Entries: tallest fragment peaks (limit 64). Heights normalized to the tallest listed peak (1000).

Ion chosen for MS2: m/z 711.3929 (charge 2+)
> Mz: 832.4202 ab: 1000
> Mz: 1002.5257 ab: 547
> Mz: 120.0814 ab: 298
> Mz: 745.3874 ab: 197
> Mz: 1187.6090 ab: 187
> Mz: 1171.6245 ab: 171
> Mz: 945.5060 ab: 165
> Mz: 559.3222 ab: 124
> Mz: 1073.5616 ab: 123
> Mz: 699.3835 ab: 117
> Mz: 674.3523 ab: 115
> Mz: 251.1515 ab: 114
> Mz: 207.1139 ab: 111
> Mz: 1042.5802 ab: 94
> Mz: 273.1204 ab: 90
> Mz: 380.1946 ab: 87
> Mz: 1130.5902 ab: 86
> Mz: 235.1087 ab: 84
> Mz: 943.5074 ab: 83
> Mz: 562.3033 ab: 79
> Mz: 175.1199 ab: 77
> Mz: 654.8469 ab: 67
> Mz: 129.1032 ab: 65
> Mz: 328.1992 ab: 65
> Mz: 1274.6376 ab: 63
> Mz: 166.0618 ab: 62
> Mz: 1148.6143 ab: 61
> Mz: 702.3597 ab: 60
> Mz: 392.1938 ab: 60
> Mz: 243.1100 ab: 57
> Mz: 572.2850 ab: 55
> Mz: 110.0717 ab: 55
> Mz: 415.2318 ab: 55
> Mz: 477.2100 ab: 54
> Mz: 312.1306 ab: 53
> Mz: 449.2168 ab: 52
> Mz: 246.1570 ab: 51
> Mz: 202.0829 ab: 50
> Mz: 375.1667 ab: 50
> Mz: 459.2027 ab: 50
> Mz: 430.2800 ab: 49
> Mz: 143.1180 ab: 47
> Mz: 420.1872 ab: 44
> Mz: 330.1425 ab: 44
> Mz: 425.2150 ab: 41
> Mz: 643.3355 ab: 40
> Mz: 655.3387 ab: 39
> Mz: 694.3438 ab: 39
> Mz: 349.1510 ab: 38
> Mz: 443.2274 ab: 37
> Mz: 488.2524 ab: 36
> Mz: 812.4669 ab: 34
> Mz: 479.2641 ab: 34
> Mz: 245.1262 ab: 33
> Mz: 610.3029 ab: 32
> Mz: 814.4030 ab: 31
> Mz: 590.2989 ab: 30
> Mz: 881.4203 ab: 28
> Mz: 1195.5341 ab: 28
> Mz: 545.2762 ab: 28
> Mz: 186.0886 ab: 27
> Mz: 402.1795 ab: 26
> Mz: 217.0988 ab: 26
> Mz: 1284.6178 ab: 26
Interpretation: IHEVMIPLNEAR
ID confidence: probable
PTMs: none
Chemical formula: C62H104N18O18S
Share of listed intensity explained: 17%
Backbone bonds with an ion: 8 of 11
From protein: UDP-N-acetylglucosamine 4,6-dehydratase (Inverting) (pseB, A0A4P6HQN5)
Position in protein: 258-269
Assignments: {"y10": 1171.62, "y6": 699.38, "b2": 251.15, "y9": 1042.58, "b3": 380.19, "y8": 943.51, "y1": 175.12, "y11++": 654.85, "immonium H": 110.07, "y2": 246.16, "y7": 812.47, "b4": 479.26, "b5": 610.30}

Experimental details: Sample details: material: cells; genotype: wild type; treatment: electron donor: methanol; dose: 20 mM; medium: sulfate basal medium with cobalt and vitamin B12; time: mid-exponential phase. The proteins were cleaved with trypsin. The mass spectrometer used was Orbitrap Exploris 480, with HCD as the fragmentation method.